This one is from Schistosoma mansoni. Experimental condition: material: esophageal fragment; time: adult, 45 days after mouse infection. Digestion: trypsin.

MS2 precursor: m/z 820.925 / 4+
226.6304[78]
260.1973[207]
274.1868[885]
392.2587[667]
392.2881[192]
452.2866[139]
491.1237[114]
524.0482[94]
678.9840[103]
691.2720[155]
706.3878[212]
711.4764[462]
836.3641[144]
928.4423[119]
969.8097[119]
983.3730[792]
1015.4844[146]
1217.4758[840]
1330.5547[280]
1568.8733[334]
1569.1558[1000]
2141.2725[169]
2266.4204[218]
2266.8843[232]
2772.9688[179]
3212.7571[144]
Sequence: KETC[Carbamidomethyl]GDYEYALLSLVQAERDDIPILQLK
Match confidence: about even
Precursor neutral mass: 3279.671 Da
Fragment annotation: 260.1973 is y2+; 452.2866 is internal PILQ; 691.2720 is b6+; 711.4764 is y6+; 983.3730 is b8+; 1217.4758 is b10+; 1330.5547 is b11+